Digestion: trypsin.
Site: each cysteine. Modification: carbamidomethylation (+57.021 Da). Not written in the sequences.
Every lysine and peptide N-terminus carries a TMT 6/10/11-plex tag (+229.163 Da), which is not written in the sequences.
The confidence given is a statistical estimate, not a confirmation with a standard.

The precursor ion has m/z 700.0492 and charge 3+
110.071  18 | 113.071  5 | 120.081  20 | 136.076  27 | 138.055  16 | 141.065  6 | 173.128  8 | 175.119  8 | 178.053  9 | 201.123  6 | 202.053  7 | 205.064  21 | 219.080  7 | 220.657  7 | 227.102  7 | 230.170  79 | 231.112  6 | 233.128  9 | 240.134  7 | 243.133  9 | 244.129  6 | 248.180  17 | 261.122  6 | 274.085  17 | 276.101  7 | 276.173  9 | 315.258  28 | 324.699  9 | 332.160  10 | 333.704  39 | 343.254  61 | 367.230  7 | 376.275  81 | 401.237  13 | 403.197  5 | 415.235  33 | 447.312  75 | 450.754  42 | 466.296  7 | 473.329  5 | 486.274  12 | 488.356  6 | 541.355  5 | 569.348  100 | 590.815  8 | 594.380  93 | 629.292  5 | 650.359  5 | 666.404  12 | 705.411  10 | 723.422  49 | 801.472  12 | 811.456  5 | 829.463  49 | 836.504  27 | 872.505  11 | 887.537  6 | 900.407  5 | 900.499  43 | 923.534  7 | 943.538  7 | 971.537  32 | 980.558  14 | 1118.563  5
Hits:
- IPEPYAAM(ox)GSLEFAK [99%]
Mods: oxidation on M8
Formula: C91[13C]8H154N18[15N]2O27S
Theoretical neutral mass: 2097.1222 Da
Precursor mass error: +1.7 ppm
Share of listed intensity explained: 75%
Bond coverage: 13 of 14
Assignments:
- imm. F, 120.081
- imm. Y, 136.076
- internal-SL-CO, 173.128
- internal-SL, 201.123
- internal-M(ox)G, 205.064
- internal-AM(ox), 219.080
- internal-PE, 227.102
- tag ion, 230.170
- internal-PY-CO, 233.128
- internal-LE, 243.133
- internal-PY, 261.122
- internal-AM(ox)G, 276.101
- a1, 315.258
- internal-PYA, 332.160
- b1, 343.254
- y1, 376.275
- internal-PYAA, 403.197
- y2, 447.312
- a3, 541.355
- b3, 569.348
- y9-H2O^2+, 590.815
- y3, 594.380
- internal-PEPYAA, 629.292
- b4, 666.404
- y4-H2O, 705.411
- y4, 723.422
- a5, 801.472
- b5-H2O, 811.456
- b5, 829.463
- y5, 836.504
- a6, 872.505
- b6, 900.499
- y6, 923.534
- a7, 943.538
- b7, 971.537
- y7, 980.558
- b8, 1118.563